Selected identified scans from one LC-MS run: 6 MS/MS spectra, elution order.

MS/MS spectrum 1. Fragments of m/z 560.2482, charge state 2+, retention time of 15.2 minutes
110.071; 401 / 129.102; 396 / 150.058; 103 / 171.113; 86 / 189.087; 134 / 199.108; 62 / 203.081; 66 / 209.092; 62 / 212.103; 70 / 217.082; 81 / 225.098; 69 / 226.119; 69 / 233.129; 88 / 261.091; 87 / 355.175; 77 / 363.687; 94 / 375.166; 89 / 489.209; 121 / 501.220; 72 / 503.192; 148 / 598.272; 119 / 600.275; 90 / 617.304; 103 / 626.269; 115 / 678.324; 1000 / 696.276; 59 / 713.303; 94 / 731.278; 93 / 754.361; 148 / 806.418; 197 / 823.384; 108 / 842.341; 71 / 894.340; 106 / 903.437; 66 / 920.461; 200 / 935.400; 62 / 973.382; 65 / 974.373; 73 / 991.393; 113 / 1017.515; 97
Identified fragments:
ion	m/z
Imm-H	110.071
y1	150.058
y2-H2O	261.091
int(PYN)	375.166
int(PYNN)	489.209
y4	503.192
b5-NH3	600.275
b5	617.304
int(PYNNH)	626.269
int(PYNNHS)	713.303
y6	731.278
b6	754.361
b7-H2O	823.384
y7	894.340
y8-H2O	973.382
y8-NH3	974.373
y8	991.393
Putative IDs:
  KPYNNHSEM 99%
Modified residues: none
Explained intensity: 38%
Bond coverage: 6 of 8
Probably co-isolated: TPNKPSRTSM (2+, m/z 559.78): b2 199.108, y6 678.324, y7 806.418, y8 920.461, y9 1017.515

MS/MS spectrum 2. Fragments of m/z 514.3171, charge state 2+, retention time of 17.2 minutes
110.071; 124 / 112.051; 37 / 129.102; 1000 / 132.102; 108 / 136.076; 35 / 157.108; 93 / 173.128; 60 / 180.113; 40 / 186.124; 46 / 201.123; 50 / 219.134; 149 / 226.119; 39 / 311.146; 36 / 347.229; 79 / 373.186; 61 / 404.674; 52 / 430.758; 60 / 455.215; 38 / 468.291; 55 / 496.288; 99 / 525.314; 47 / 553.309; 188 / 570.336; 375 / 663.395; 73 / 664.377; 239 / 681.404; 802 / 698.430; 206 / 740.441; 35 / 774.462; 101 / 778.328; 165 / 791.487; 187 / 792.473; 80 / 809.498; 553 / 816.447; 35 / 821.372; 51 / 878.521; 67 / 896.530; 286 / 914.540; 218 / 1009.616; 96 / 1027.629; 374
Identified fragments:
ion	m/z
y1	132.102
int(GK)	186.124
y2-H2O	201.123
y2	219.134
y3	347.229
a4	468.291
b4	496.288
a5	525.314
b5	553.309
b6-H2O	663.395
b6-NH3	664.377
b6	681.404
b7-H2O	791.487
b7-NH3	792.473
b7	809.498
b8-H2O	878.521
b8	896.530
precursor	1027.629
Putative IDs:
  RPLEGKKSL 99%
Modified residues: none
Explained intensity: 54%
Bond coverage: 5 of 8

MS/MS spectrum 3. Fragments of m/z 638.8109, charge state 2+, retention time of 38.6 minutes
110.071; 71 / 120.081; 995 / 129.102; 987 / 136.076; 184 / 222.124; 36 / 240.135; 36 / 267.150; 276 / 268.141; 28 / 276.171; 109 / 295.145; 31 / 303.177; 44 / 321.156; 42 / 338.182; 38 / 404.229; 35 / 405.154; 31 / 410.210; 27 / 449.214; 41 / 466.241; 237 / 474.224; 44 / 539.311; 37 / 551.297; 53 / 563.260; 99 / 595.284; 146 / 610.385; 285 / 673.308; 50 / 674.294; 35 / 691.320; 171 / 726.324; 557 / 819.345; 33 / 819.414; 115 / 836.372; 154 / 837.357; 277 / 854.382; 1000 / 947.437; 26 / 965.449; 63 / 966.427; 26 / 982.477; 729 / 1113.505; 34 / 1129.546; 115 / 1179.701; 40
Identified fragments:
ion	m/z
Imm-F	120.081
Imm-Y	136.076
a2	267.150
int(FK)	276.171
b2	295.145
y2-NH3	321.156
y2	338.182
int(FKQ)	404.229
y3-NH3	449.214
y3	466.241
b4	551.297
y4	595.284
y5	726.324
y6-H2O	836.372
y6-NH3	837.357
y6	854.382
y7-NH3	965.449
y7	982.477
y8	1129.546
Putative IDs:
  FFKQMEQRY 99%
Modified residues: none
Explained intensity: 69%
Bond coverage: 7 of 8

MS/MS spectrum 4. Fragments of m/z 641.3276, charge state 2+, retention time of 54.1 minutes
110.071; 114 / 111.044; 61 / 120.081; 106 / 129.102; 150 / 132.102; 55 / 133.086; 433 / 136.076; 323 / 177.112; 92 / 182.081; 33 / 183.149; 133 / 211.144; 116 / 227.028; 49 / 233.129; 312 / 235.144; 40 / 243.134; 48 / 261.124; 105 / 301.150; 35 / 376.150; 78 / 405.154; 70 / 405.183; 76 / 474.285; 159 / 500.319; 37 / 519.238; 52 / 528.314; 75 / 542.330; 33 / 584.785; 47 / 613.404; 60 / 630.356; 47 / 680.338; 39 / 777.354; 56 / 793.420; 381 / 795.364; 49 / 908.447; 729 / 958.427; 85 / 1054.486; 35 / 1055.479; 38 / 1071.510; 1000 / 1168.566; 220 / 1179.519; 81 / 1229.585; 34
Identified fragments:
ion	m/z
y1	132.102
Imm-Y	136.076
a2	183.149
b2	211.144
int(PY-CO)	233.129
y2-H2O	243.134
int(PY)	261.124
int(PYD)	376.150
y9++	584.785
y5	630.356
y6	793.420
y7	908.447
y8-NH3	1054.486
y8	1071.510
y9	1168.566
Putative IDs:
  LPYDYNRVEL 99%
Modified residues: none
Explained intensity: 64%
Bond coverage: 6 of 9

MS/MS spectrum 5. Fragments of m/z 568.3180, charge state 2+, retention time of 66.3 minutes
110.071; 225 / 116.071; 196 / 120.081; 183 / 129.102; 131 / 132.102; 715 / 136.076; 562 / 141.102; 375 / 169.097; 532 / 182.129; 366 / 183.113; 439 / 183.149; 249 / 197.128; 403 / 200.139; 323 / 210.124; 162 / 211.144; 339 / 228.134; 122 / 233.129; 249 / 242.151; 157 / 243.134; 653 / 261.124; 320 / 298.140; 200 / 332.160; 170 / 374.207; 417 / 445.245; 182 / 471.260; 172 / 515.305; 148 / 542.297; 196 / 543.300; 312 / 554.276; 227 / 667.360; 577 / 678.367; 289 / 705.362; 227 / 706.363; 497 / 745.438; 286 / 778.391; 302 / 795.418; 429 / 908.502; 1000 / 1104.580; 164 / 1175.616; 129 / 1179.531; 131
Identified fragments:
ion	m/z
Imm-Y	136.076
a2	200.139
b2-H2O	210.124
b2	228.134
y4	554.276
y5	667.360
y6-NH3	778.391
y6	795.418
y7	908.502
Putative IDs:
  QVLQLCLRY 99%
Modified residues: none
Explained intensity: 29%
Bond coverage: 4 of 8

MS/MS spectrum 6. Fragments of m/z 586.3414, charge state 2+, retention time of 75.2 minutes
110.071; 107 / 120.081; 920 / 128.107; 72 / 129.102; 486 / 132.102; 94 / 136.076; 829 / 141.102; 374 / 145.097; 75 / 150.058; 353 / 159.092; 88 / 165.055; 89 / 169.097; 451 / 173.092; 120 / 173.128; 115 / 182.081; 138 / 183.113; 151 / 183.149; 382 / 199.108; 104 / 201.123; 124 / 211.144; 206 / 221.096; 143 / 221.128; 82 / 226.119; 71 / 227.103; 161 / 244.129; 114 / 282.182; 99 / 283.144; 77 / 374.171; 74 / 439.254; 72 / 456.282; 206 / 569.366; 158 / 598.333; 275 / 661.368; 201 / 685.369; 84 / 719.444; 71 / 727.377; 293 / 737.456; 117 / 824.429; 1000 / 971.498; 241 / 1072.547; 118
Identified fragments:
ion	m/z
a2	141.102
y1	150.058
b2	169.097
y2	221.096
b3	282.182
b7-H2O	719.444
b7	737.456
Putative IDs:
  APILDKVLTAM 99%
Modified residues: none
Explained intensity: 18%
Bond coverage: 5 of 10
Probably co-isolated: VTFPEFLRY (2+, m/z 586.31): y1 182.081, b2 201.123, y4 598.333, y5 727.377, y6 824.429, y7 971.498, y8 1072.547

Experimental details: Sample species: Homo sapiens. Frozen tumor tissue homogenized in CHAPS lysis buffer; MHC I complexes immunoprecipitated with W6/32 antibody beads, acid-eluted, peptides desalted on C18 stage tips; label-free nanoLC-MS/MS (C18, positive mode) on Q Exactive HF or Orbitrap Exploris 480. Protease treatment was omitted before the peptides were measured.